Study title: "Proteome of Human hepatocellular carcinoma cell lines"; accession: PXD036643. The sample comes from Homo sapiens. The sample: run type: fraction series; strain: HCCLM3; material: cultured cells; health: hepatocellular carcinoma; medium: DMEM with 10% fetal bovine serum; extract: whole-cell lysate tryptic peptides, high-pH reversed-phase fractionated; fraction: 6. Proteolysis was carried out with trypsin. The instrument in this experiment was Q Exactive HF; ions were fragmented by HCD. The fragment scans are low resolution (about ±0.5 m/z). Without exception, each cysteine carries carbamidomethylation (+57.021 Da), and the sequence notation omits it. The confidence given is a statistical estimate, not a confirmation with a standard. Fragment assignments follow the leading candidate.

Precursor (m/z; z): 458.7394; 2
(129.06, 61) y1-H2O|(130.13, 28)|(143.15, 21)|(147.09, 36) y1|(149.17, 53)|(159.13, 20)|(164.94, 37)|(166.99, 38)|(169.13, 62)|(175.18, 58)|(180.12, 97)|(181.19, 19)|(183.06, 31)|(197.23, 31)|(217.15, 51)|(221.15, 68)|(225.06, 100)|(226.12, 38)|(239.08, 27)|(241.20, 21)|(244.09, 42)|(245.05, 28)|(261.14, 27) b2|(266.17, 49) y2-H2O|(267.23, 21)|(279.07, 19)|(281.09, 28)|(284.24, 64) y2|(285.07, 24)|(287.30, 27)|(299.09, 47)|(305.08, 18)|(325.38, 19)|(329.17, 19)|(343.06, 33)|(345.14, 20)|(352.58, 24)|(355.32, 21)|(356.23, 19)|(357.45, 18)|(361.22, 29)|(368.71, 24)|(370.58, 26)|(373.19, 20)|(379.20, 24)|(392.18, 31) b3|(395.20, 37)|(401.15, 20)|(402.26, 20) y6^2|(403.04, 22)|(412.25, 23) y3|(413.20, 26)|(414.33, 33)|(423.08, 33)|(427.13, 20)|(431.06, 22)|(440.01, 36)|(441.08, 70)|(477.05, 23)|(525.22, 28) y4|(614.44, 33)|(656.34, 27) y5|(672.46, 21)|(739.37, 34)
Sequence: LM[Oxidation]MLQHK, probability 0.80; alternatively LMM[Oxidation]LQHK, probability 0.10
Source protein: Kinesin-like protein KIF21A (KIF21A, Q7Z4S6)
Taxon: Homo sapiens